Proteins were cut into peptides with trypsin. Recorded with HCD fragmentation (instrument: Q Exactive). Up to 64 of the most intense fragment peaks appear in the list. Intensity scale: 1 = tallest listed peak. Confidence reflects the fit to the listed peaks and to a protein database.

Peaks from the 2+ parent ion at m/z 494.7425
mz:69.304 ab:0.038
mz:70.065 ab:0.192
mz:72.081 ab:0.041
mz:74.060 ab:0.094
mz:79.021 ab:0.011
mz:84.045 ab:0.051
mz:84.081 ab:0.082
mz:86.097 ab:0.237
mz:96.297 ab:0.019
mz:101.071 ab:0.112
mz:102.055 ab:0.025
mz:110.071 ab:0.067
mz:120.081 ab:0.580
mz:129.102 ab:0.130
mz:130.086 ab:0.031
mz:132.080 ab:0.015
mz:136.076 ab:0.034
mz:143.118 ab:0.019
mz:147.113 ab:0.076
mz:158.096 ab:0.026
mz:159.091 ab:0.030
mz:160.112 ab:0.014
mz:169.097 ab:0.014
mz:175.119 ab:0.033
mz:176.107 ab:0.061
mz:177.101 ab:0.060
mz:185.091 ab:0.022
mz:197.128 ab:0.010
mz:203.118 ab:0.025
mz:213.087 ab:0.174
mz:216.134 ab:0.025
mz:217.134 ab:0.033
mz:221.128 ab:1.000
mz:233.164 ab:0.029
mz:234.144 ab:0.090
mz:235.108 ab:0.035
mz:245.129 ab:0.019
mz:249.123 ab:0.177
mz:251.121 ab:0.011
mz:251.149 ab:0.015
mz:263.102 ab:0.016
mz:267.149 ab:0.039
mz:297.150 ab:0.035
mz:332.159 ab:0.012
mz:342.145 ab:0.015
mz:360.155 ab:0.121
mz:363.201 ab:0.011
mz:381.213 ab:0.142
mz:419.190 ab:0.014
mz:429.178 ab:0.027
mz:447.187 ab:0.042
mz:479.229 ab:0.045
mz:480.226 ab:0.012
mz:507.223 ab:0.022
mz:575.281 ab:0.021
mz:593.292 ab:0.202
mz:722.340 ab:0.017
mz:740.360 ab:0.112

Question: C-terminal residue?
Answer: It is lysine (K).

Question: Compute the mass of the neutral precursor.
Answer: By the relation M = (m/z − 1.00728) × 2, M is 987.470 Da.

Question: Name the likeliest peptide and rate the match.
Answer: TFFPDFSK, probability 0.99

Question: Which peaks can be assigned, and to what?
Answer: 221.128 (a2), 120.081 (imm. F), 593.292 (y5), 70.065 (imm. P), 249.123 (b2), 213.087 (internal PD), 381.213 (y3), 129.102 (y1-H2O), 360.155 (internal FPD), 740.360 (y6), 74.060 (a1), 234.144 (y2), 84.081 (imm. K-NH3), 147.113 (y1), 447.187 (internal PDFS), 235.108 (internal FS), 297.150 (y5^2+), 217.134 (internal FP-CO), 130.086 (y1-NH3), 216.134 (y2-H2O), 185.091 (internal PD-CO), 507.223 (internal FFPD), 575.281 (y5-H2O), 245.129 (internal FP), 263.102 (internal DF), 363.201 (y3-H2O)

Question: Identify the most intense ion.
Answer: m/z 221.128 is identified as a2, representing the first 2 residues (TF), charge 1+, minus CO.